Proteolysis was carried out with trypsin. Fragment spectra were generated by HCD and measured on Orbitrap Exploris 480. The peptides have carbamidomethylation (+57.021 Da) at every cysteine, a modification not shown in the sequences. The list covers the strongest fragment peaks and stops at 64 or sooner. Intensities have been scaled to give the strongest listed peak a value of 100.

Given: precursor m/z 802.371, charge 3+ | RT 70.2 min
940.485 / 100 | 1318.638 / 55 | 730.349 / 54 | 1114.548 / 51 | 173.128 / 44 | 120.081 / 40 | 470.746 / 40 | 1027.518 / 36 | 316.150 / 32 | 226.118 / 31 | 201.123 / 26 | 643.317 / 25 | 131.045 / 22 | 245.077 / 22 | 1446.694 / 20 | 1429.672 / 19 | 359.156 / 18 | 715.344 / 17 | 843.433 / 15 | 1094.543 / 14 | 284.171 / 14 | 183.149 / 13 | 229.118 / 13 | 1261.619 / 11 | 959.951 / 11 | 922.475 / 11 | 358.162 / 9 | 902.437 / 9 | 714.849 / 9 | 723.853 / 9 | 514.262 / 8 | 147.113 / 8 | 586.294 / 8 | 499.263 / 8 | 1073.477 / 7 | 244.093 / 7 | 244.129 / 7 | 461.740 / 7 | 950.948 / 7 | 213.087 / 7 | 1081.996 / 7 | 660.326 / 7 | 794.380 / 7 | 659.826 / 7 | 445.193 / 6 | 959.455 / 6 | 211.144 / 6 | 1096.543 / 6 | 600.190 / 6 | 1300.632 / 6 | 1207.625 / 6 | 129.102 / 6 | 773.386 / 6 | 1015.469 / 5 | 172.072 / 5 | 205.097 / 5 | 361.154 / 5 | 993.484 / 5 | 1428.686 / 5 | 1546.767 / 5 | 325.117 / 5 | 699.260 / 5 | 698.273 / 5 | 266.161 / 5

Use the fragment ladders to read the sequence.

The precursor appears at m/z 802.371 with charge 3+; its neutral mass is 2404.091 Da.

Stepping through the y ions from the C-terminus, beginning from water plus a proton (19.018):
y1 147.113: +128.095 = K
y2 284.171: +137.058 = H
y4 499.263: +215.092 = a gap that may be N + T, or Q + S (this step gives no order)
y5 586.294: +87.031 = S
y6 643.317: +57.023 = G
y7 730.349: +87.032 = S
y8 843.433: +113.084 = L/I
y9 940.485: +97.052 = P
y10 1027.518: +87.033 = S
y11 1114.548: +87.030 = S
y12 1261.619: +147.071 = F
y13 1318.638: +57.019 = G
y14 1446.694: +128.056 = Q
Intact peptide (MH+) less the final y ion: 958.40 = residues not identified by this step

We read the b series from the N-terminus, starting from a proton (1.007):
b1 131.045: +130.038 = S with the terminal +43.01
b2 244.129: +113.084 = L/I
b3 359.156: +115.027 = D

From b 359.156, y 1446.694 and the neutral mass: 600.26 = residues not identified by this step

Putting the steps together: (carb)-SLD[600.26 Da]QGFSSPLSGS[215.092 Da]HK. This is not a full sequence. L stands for leucine or isoleucine, which have the same mass.

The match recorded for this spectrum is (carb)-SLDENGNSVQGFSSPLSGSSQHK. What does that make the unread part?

Gap 600.26 -> ENGNSV (600.250)
Gap 215.092 -> SQ (215.091)
The whole peptide comes to 2404.089 Da, against 2404.091 measured.

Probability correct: 90%
Annotation:
y1 147.11
y2 284.17
y4 499.26
y5 586.29
y6 643.32
y7 730.35
y8 843.43
y9 940.49
y9(2+) 470.75
y10 1027.52
y10(2+) 514.26
y11 1114.55
y12 1261.62
y13 1318.64
y13(2+) 659.83
y14 1446.69
y14(2+) 723.85
y15(2+) 773.39
y18(2+) 902.44
y19(2+) 959.46
b1 131.05
b2 244.13
b3 359.16
y1-H2O 129.10
y2-H2O 266.16
y9-H2O 922.48
y9-H2O(2+) 461.74
y11-H2O 1096.54
y13-H2O 1300.63
y14-H2O 1428.69
y14-NH3 1429.67
y14-H2O(2+) 714.85
y14-NH3(2+) 715.34
y19-NH3(2+) 950.95
y20-NH3(2+) 1015.47
b2-H2O 226.12
int NG 172.07
int LS-CO 173.13
int PL-CO 183.15
int LS 201.12
int GF 205.10
int PL 211.14
int LD 229.12
int EN 244.09
int DE 245.08
int LDE 358.16
imm F 120.08
y13(2+) M+1 660.33
y19(2+) M+1 959.95